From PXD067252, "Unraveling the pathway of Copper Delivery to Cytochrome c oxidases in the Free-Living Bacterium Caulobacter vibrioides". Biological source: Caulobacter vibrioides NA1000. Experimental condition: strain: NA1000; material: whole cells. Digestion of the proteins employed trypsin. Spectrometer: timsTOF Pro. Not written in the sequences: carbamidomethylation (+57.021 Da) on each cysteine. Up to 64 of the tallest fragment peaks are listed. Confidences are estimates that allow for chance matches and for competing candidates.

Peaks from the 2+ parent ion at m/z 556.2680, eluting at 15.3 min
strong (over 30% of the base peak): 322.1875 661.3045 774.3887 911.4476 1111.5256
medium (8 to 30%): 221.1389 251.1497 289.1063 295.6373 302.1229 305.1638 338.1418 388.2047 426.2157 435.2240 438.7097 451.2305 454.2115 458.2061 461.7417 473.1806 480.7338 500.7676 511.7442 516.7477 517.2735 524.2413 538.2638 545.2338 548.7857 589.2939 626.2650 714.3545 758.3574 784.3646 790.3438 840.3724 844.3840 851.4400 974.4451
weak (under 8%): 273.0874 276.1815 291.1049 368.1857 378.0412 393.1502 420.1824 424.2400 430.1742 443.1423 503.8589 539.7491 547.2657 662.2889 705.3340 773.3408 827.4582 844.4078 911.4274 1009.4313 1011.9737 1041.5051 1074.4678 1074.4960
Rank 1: AEHLHSDFR, 99%
Modified residues: none | Calculated mass: 1110.5207 Da | Backbone bonds with an ion: 5 of 8 | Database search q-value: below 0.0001 | Source protein: site-specific DNA-methyltransferase (adenine-specific) (CCNA_00869, A0A0H3C6H9) | Residues: 642-650 | Species: Caulobacter vibrioides | Measured neutral mass: 1110.521 Da | Order taken from the database: A1-E2, S6-D7, F8-R9
Explained peaks: [(322.1875, "y2"), (524.2413, "y4"), (661.3045, "y5"), (774.3887, "y6"), (911.4476, "y7"), (338.1418, "b3"), (451.2305, "b4"), (790.3438, "b7"), (305.1638, "y2-NH3"), (420.1824, "y3-NH3"), (511.7442, "y8-H2O++"), (547.2657, "p-H2O++"), (1111.5256, "p"), (251.1497, "int. HL")]